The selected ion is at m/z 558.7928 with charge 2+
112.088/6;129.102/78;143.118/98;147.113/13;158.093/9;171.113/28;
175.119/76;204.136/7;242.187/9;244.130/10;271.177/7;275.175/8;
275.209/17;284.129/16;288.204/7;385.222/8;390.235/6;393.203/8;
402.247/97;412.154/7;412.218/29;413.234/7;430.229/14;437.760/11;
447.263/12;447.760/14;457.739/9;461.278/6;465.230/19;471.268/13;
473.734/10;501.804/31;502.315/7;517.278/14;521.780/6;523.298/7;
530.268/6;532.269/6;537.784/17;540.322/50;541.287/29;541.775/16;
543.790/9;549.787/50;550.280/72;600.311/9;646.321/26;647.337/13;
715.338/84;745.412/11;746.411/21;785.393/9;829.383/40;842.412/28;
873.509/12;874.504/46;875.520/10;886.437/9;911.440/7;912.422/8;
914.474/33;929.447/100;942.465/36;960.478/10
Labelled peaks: y1 175.12; y2 288.20; y3 402.25; y4 517.28; y5 646.32; y8²⁺ 473.73; b2 171.11; b5 471.27; b6 600.31; b7 715.34; b8 829.38; b9 942.47; y1-NH3 158.09; y2-NH3 271.18; y3-NH3 385.22; y6-NH3 785.39; y6-NH3²⁺ 393.20; y7-NH3 842.41; y8-NH3 929.45; y8-NH3²⁺ 465.23; a2 143.12; a9 914.47; parent-H2O²⁺ 549.79; parent-NH3²⁺ 550.28; imm. R-NH3 112.09
Ranked matches:
1) GISGREDNIR (near certain, 99%)
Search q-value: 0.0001
From protein: Endoglucanase (MMP1116, Q6LY75)
Position in protein: 15-24

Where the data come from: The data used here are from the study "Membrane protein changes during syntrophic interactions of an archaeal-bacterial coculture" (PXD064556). Species listed for the study: Nitratidesulfovibrio vulgaris str. Hildenborough and Methanococcus maripaludis S2. Sample conditions: treatment: monoculture; material: whole cells; medium: CCMA medium, anaerobic, 37 °C; time: stationary phase. The protein sample was treated with trypsin for digestion. The measurements used Orbitrap Exploris 480 as the mass spectrometer and HCD for fragmentation.